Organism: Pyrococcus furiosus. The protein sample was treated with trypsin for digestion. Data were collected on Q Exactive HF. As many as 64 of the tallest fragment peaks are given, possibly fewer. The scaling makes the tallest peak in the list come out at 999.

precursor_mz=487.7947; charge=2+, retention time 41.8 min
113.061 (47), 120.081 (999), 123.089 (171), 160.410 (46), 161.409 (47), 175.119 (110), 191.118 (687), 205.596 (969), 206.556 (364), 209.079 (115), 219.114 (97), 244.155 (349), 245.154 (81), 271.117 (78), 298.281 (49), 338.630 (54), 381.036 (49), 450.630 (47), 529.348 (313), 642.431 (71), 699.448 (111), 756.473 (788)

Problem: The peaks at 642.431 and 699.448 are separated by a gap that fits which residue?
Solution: Spacing 57.017 -> glycine (G), residue mass 57.021.

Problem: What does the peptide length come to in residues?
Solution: 10 amino acid residues.

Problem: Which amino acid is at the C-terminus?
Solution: Arginine, written R.

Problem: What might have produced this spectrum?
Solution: AFGGLGAILR (99%)

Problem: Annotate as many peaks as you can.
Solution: 175.119 [y1], 529.348 [y5], 642.431 [y6], 699.448 [y7], 756.473 [y8], 219.114 [b2], 191.118 [a2], 120.081 [F immonium]

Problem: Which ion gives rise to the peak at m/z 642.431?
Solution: m/z 642.431 is assigned as y6, that is, the last 6 residues (LGAILR), charge 1+.

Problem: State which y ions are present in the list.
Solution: y1, y5, y6, y7 and y8.